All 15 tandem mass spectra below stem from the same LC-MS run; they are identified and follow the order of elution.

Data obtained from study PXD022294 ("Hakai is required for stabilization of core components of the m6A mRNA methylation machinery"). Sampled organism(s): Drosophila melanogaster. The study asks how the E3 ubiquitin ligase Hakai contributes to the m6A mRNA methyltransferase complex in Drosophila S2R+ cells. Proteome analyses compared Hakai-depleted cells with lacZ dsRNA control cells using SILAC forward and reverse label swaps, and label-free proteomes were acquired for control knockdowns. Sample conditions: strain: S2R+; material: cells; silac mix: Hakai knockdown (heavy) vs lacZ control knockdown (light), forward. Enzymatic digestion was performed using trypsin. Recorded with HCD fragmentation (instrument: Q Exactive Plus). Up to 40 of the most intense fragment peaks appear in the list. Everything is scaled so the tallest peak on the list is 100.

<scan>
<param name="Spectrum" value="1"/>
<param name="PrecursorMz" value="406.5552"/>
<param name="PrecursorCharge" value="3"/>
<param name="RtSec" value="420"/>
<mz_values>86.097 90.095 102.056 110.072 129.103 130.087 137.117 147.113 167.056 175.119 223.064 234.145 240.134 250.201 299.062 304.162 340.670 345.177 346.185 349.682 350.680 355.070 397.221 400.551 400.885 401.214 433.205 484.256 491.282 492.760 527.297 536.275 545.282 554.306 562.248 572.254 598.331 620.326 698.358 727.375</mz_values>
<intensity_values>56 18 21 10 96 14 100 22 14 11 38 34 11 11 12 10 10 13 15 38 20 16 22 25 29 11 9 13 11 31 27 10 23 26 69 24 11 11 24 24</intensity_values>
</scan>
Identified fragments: y1 = 147.113 | y2 = 234.145 | y4 = 491.282 | y5 = 620.326 | y6^2 = 346.185 | b4 = 527.297 | b5 = 598.331 | b6 = 727.375 | b8^2 = 492.760 | b9^2 = 536.275 | y1-H2O = 129.103 | y1-NH3 = 130.087 | y3-H2O = 345.177 | parent-H2O^3 = 400.551 | imm L/I = 86.097 | imm E = 102.056 | parent-H2O^3 isotope = 400.885
Suggested sequence: LRQEAEKESK
Assignment confidence: 0.99

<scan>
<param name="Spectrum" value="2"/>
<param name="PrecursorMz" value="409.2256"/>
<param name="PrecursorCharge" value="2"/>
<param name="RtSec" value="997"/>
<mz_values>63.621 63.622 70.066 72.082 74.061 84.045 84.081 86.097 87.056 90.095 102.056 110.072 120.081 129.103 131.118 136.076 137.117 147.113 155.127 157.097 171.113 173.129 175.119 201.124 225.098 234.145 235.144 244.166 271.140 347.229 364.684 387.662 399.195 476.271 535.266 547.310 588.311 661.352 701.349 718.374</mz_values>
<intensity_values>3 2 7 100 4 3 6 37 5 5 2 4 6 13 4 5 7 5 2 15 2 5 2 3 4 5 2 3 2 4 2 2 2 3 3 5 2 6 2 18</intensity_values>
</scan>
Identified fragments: y1 = 147.113 | y2 = 234.145 | y3 = 347.229 | y4 = 476.271 | y5 = 547.310 | y6 = 661.352 | y7 = 718.374 | b2 = 157.097 | b3 = 271.140 | y7-NH3 = 701.349 | a2 = 129.103 | internal-LS-CO = 173.129 | internal-LS = 201.124 | imm V = 72.082 | imm E-H2O = 84.045 | imm K-NH3 = 84.081 | imm L/I = 86.097 | imm N = 87.056 | imm E = 102.056
Suggested sequence: VGNAELSK
Assignment confidence: 0.99

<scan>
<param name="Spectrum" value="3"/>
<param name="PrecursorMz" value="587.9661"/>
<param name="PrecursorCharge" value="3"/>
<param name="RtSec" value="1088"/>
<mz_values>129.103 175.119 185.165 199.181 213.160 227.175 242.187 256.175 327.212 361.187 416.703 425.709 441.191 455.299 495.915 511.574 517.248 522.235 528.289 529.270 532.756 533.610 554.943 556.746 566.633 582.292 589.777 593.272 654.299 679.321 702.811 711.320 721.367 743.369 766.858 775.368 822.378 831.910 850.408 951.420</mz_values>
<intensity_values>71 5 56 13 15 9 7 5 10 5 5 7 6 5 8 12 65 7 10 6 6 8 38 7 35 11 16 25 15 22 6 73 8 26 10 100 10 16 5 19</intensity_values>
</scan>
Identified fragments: y1 = 175.119 | y4 = 522.235 | y5 = 593.272 | y6 = 721.367 | y6^2 = 361.187 | y7 = 850.408 | y7^2 = 425.709 | y10^2 = 589.777 | y11^2 = 654.299 | y12^2 = 711.320 | y13^2 = 775.368 | y13^3 = 517.248 | y14^2 = 831.910 | y14^3 = 554.943 | b2 = 213.160 | b4 = 455.299 | y5-CH4SO = 529.270 | y7-H2O^2 = 416.703 | y12-CH4SO^2 = 679.321 | y12-NH3^2 = 702.811 | y13-CH4SO^2 = 743.369 | y13-NH3^2 = 766.858 | a2 = 185.165 | parent-CH4SO^3 = 566.633 | parent-NH3^3 = 582.292 | internal-LK = 242.187
Suggested sequence: VLKNEAQEEKAEM(+15.99)AR
Assignment confidence: 0.99

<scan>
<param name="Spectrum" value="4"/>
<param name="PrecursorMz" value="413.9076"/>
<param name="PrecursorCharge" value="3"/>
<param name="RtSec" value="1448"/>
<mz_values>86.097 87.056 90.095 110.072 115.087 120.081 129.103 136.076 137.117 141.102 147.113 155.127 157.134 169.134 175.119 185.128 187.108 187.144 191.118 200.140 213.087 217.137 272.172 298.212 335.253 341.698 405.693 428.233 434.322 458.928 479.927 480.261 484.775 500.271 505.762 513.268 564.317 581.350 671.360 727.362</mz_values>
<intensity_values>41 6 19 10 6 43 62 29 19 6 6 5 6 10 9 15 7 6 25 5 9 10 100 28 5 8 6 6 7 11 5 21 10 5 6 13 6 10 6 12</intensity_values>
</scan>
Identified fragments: y1 = 175.119 | y2 = 272.172 | b6 = 671.360 | a2 = 187.144 | imm L/I = 86.097
Suggested sequence: ITQLSQSPLPR
Assignment confidence: 0.90

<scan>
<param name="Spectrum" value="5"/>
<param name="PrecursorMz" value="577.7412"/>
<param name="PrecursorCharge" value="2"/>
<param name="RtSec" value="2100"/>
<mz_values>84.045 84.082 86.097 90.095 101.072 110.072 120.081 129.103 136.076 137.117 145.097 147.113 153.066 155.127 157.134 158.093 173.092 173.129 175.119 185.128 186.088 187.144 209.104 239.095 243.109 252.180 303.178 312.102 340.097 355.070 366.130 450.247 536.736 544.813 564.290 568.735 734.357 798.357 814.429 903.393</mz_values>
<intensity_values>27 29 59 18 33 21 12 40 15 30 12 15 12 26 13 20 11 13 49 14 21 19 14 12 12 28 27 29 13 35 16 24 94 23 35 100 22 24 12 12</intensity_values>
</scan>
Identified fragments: y1 = 175.119 | y2 = 303.178 | y3 = 450.247 | y4 = 564.290 | y6 = 798.357 | y1-NH3 = 158.093 | y6-CH4SO = 734.357 | b2-NH3 = 340.097 | a1 = 101.072 | parent-H2O^2 = 568.735 | imm Q-NH3 = 84.045 | imm F = 120.081
Suggested sequence: QC(+125.05)SM(+15.99)NFQR
Assignment confidence: 0.99

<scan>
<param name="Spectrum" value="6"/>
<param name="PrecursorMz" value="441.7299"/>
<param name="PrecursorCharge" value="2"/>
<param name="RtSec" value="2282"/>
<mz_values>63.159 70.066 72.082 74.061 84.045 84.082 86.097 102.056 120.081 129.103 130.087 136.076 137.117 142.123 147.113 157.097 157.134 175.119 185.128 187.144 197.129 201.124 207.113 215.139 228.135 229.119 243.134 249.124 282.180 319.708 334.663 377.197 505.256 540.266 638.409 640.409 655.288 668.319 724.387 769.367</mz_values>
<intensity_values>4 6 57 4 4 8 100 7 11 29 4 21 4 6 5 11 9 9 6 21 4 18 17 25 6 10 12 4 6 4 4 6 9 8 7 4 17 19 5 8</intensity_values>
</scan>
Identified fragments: y1 = 175.119 | y3 = 377.197 | y4 = 505.256 | y5 = 668.319 | y5^2 = 334.663 | y6 = 769.367 | b2 = 215.139 | b2-H2O = 197.129 | a2 = 187.144 | imm T = 74.061 | imm Q-NH3 = 84.045 | imm L/I = 86.097 | imm Y = 136.076
Suggested sequence: ITYQMAR
Assignment confidence: 0.98

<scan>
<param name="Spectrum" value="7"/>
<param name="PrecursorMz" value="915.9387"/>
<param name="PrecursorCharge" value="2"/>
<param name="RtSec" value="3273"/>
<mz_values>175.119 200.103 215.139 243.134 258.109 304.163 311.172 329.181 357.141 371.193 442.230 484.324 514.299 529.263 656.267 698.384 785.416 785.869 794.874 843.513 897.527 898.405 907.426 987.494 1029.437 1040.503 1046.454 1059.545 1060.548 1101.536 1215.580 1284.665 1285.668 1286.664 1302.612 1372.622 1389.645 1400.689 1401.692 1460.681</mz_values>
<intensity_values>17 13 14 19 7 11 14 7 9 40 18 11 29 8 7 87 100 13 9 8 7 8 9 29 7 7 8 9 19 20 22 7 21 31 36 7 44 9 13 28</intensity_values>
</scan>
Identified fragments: y1 = 175.119 | y2 = 304.163 | y4 = 514.299 | y6 = 698.384 | y7 = 785.416 | y9 = 987.494 | y10 = 1101.536 | y11 = 1215.580 | y12 = 1302.612 | y13 = 1389.645 | y14 = 1460.681 | y15^2 = 794.874 | b2 = 243.134 | b3 = 371.193 | b4 = 442.230 | b5 = 529.263 | b10 = 1046.454 | y13-NH3 = 1372.622 | y15-H2O^2 = 785.869 | b10-NH3 = 1029.437 | a2 = 215.139 | parent-NH3^2 = 907.426 | internal-QA = 200.103 | internal-EQ = 258.109
Suggested sequence: IEQASSNNAMSPSPIER
Assignment confidence: 0.99

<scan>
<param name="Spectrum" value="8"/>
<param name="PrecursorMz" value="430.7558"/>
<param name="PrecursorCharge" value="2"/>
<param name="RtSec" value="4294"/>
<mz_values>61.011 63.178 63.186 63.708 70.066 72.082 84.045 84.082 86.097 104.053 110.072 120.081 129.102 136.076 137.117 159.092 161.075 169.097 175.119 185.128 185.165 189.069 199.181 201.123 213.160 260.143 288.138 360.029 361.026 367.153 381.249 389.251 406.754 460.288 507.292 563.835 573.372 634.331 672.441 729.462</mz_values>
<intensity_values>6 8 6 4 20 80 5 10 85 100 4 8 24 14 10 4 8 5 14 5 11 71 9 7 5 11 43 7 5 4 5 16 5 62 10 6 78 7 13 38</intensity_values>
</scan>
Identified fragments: y1 = 175.119 | y3 = 389.251 | y4 = 460.288 | y5 = 573.372 | y6 = 672.441 | y7 = 729.462 | b2 = 189.069 | b3 = 288.138 | a2 = 161.075 | a3 = 260.143 | internal-LA = 185.128 | internal-VL-CO = 185.165 | internal-VL = 213.160 | imm V = 72.082 | imm L/I = 86.097 | imm M = 104.053
Suggested sequence: MGVLATLR
Assignment confidence: 0.99

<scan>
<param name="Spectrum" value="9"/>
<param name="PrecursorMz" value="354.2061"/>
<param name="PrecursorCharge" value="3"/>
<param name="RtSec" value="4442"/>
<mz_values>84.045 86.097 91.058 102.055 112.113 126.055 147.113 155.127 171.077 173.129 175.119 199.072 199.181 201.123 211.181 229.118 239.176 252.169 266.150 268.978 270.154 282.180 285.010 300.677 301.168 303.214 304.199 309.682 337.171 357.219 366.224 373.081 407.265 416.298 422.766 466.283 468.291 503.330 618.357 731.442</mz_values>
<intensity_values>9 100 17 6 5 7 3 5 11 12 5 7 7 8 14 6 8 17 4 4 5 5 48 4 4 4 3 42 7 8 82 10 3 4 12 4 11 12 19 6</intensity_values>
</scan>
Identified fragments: y1 = 175.119 | y2 = 303.214 | y3 = 416.298 | y4 = 503.330 | y4^2 = 252.169 | y5 = 618.357 | y5^2 = 309.682 | y6 = 731.442 | y6^2 = 366.224 | y7^2 = 422.766 | y7^3 = 282.180 | y8^2 = 466.283 | y5-H2O^2 = 300.677 | y5-NH3^2 = 301.168 | y6-H2O^2 = 357.219 | b2-H2O = 199.072 | a1 = 102.055 | internal-SI-CO = 173.129 | internal-SI = 201.123 | internal-LD = 229.118 | imm E-H2O = 84.045 | imm L/I = 86.097
Suggested sequence: ESILDSLKR
Assignment confidence: 0.99

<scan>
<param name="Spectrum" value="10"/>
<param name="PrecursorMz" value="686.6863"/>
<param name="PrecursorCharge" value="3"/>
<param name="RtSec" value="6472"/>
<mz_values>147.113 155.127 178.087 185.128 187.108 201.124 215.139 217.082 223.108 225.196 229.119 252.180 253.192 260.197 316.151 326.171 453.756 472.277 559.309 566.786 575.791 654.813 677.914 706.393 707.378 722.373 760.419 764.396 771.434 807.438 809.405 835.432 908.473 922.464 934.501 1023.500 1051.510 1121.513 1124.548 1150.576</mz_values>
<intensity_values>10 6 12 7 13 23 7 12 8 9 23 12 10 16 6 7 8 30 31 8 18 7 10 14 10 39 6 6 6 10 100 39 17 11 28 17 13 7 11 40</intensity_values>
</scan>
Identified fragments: y1 = 147.113 | y2 = 260.197 | y4 = 472.277 | y5 = 559.309 | y6 = 722.373 | y7 = 809.405 | y8 = 908.473 | y9 = 1023.500 | y10 = 1124.548 | b2 = 229.119 | b6 = 707.378 | b7 = 764.396 | b8 = 835.432 | b9 = 934.501 | b11 = 1150.576 | b11^2 = 575.791 | b11-H2O^2 = 566.786 | a2 = 201.124 | a8 = 807.438 | internal-VS = 187.108 | internal-TD = 217.082 | internal-VTD = 316.151 | internal-PDL = 326.171
Suggested sequence: VELDHLGAVTDVSYSPDLK
Assignment confidence: 0.99

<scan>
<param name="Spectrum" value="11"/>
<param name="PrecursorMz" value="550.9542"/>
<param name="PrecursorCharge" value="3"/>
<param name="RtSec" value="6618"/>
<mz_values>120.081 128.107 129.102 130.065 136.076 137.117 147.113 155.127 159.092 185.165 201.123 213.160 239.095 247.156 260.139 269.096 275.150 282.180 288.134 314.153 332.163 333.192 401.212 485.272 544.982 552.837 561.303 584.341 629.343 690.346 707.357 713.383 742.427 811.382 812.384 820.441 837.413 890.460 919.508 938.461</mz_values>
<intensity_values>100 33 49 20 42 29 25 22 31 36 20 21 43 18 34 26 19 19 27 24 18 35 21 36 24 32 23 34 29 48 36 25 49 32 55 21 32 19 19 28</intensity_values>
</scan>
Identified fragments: y1 = 147.113 | y2 = 333.192 | y4 = 561.303 | y5 = 690.346 | y6 = 837.413 | y7 = 938.461 | b5 = 485.272 | b6 = 584.341 | b7 = 713.383 | y1-H2O = 129.102 | b3-NH3 = 282.180 | imm F = 120.081 | imm W = 159.092
Suggested sequence: KVAEGVETFEDIWK
Assignment confidence: 0.99

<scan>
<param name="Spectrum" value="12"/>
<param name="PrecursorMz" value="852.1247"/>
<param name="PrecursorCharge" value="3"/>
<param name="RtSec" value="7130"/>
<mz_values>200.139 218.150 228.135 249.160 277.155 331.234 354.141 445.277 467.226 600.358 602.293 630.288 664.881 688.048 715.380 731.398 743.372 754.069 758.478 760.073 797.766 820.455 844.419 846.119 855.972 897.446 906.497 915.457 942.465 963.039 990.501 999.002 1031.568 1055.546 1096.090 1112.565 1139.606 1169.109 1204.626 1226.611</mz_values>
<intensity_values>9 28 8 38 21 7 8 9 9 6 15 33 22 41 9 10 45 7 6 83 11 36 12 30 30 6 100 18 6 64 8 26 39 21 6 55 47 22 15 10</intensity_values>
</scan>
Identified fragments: y2 = 218.150 | y3 = 331.234 | y4 = 445.277 | y7 = 758.478 | y11^2 = 600.358 | y12^2 = 664.881 | y15^2 = 820.455 | y16^2 = 855.972 | y17^2 = 906.497 | y18^2 = 963.039 | y19^2 = 1031.568 | y20^2 = 1096.090 | y21^2 = 1139.606 | y21^3 = 760.073 | y22^3 = 797.766 | b2 = 277.155 | b5 = 630.288 | b6 = 743.372 | b7 = 844.419 | b8 = 915.457 | b11 = 1226.611 | b17^2 = 942.465 | b18^2 = 999.002 | b19^2 = 1055.546 | b20^2 = 1112.565 | b21^2 = 1169.109 | b22^2 = 1204.626 | y2-H2O = 200.139 | b8-H2O = 897.446 | a2 = 249.160 | a5 = 602.293 | a6 = 715.380 | parent-H2O^3 = 846.119 | internal-IN = 228.135 | internal-SEH = 354.141 | internal-ISEH = 467.226
Suggested sequence: YISEHLTAPVDELGRDSLINIAK
Assignment confidence: 0.99

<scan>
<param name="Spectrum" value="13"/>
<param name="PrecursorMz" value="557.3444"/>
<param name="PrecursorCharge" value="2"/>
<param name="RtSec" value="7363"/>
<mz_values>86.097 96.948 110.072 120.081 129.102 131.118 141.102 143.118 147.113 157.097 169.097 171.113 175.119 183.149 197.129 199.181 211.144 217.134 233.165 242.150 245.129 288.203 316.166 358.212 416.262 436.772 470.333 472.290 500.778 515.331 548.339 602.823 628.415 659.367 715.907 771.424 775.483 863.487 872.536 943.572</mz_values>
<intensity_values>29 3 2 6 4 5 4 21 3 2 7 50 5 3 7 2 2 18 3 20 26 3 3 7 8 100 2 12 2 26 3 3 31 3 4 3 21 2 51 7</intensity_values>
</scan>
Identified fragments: y1 = 175.119 | y2 = 288.203 | y3 = 416.262 | y4 = 515.331 | y5 = 628.415 | y6 = 775.483 | y7 = 872.536 | y7^2 = 436.772 | y8 = 943.572 | y8^2 = 472.290 | b2 = 171.113 | b3 = 242.150 | a2 = 143.118 | parent-H2O^2 = 548.339 | internal-AP-CO = 141.102 | internal-AP = 169.097 | internal-PF-CO = 217.134 | internal-PF = 245.129 | internal-APF = 316.166 | internal-PFI = 358.212 | imm L/I = 86.097 | imm F = 120.081
Suggested sequence: GLAPFIVQLR
Assignment confidence: 0.99

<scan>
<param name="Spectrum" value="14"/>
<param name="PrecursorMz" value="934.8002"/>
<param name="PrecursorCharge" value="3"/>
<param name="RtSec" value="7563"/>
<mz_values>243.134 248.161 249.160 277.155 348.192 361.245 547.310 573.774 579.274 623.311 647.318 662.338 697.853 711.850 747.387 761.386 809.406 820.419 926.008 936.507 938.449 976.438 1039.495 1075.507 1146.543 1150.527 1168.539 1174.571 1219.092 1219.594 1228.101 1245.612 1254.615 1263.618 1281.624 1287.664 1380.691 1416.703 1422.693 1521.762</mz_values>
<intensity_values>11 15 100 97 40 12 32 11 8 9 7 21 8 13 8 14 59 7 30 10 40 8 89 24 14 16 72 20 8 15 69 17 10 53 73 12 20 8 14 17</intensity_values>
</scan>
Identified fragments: y2 = 248.161 | y3 = 361.245 | y5 = 547.310 | y6 = 662.338 | y7 = 809.406 | y8 = 938.449 | y9 = 1039.495 | y10 = 1168.539 | y11 = 1281.624 | y12 = 1380.691 | y22^2 = 1228.101 | y23^2 = 1263.618 | b2 = 277.155 | b3 = 348.192 | b13 = 1422.693 | b13^2 = 711.850 | b14 = 1521.762 | b14^2 = 761.386 | y10-H2O = 1150.527 | y22-H2O^2 = 1219.092 | y22-NH3^2 = 1219.594 | y23-H2O^2 = 1254.615 | a2 = 249.160 | internal-LE = 243.134 | internal-PSGNYK = 647.318
Suggested sequence: YIAPSGNYKVDDVVLETEFDGEITK
Assignment confidence: 0.99

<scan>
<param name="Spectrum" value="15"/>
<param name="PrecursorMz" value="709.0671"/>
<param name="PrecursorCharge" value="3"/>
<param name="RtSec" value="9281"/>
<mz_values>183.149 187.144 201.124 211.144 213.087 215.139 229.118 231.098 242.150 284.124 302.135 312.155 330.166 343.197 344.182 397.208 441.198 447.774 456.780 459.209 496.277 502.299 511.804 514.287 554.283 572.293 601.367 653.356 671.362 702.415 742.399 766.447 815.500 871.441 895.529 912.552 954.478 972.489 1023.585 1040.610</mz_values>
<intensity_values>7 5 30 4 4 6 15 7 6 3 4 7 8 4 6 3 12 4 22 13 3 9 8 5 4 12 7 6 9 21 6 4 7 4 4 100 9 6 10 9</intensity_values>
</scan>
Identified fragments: y4 = 502.299 | y5 = 601.367 | y6 = 702.415 | y7 = 815.500 | y8 = 912.552 | y8^2 = 456.780 | y9 = 1040.610 | b2 = 229.118 | b3 = 330.166 | b4 = 459.209 | b5 = 572.293 | b6 = 671.362 | b7 = 742.399 | b8 = 871.441 | b9 = 972.489 | y6-NH3^2 = 343.197 | y8-NH3 = 895.529 | y8-H2O^2 = 447.774 | y9-NH3 = 1023.585 | y9-H2O^2 = 511.804 | b3-H2O = 312.155 | b4-H2O = 441.198 | b5-H2O = 554.283 | b6-H2O = 653.356 | b9-H2O = 954.478 | a2 = 201.124 | internal-PL-CO = 183.149 | internal-LT-CO = 187.144 | internal-PL = 211.144 | internal-TE-H2O = 213.087 | internal-LT = 215.139 | internal-TE = 231.098 | internal-LQ = 242.150 | internal-AET-H2O = 284.124 | internal-AET = 302.135 | internal-LTE = 344.182
Suggested sequence: DLTEIVAETLQPLTVNQIK
Assignment confidence: 0.99